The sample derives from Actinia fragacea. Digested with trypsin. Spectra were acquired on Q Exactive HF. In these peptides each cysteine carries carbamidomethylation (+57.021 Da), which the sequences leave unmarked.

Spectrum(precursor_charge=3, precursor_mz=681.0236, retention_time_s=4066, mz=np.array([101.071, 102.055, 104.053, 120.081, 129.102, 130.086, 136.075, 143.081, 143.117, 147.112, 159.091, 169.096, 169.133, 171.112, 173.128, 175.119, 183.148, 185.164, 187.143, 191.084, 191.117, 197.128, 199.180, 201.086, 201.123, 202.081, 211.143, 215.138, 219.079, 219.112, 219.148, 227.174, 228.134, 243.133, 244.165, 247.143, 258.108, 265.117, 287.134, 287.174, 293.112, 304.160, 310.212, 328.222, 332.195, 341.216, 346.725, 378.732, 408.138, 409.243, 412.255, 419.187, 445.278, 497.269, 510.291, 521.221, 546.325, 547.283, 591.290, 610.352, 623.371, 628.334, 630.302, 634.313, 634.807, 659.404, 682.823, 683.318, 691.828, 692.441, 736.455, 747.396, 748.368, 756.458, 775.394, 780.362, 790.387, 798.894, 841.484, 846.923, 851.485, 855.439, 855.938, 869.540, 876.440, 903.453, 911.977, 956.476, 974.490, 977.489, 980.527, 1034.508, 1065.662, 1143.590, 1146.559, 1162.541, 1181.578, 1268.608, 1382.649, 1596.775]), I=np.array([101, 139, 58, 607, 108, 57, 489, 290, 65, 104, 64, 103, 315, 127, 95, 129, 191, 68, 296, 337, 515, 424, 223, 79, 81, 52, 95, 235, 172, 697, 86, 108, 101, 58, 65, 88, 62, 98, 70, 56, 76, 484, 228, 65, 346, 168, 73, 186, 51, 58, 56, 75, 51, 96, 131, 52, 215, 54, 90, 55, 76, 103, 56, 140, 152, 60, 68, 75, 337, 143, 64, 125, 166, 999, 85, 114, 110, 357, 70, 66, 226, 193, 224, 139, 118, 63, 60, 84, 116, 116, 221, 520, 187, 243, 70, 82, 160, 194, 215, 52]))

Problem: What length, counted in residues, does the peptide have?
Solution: Number of residues: 18.

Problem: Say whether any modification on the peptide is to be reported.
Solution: No.

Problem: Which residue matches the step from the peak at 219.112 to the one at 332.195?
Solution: Observed difference: 113.083. Matching residue: leucine or isoleucine (L/I). Residue mass: 113.084.

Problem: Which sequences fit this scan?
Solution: AFIITINSFGTELSKDER - almost certain

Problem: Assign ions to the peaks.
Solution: {"y1+": 175.119, "y2+": 304.160, "y3+": 419.187, "y4+": 547.283, "y5+": 634.313, "y6+": 747.396, "y7+": 876.440, "y8+": 977.489, "y9+": 1034.508, "y10+": 1181.578, "y10++": 591.290, "y11+": 1268.608, "y11++": 634.807, "y12+": 1382.649, "y12++": 691.828, "y13++": 748.368, "y14+": 1596.775, "y14++": 798.894, "y15++": 855.439, "y16++": 911.977, "b2+": 219.112, "b3+": 332.195, "b4+": 445.278, "b5+": 546.325, "b6+": 659.404, "y2-NH3+": 287.134, "y12-H2O++": 682.823, "y12-NH3++": 683.318, "y14-NH3++": 790.387, "y15-NH3++": 846.923, "a2+": 191.117, "int(LS-CO)": 173.128, "int(IT-CO)": 187.143, "int(IT-H2O)": 197.128, "int(II-CO)": 199.180, "int(LS)": 201.123, "int(NS)": 202.081, "int(IT)": 215.138, "int(II)": 227.174, "int(IN)": 228.134, "int(EL)": 243.133, "int(IIT-H2O)": 310.212, "int(IIT)": 328.222, "immonium E": 102.055, "immonium F": 120.081, "y15++ isotope": 855.938}
Looks chimeric with: FVQGTIAEGAPVIPISAQLK (3+), giving y1+ 147.112, b2+ 247.143, y7+ 756.458, y8+ 869.540, b9+ 903.453, b10+ 974.490, y10+ 1065.662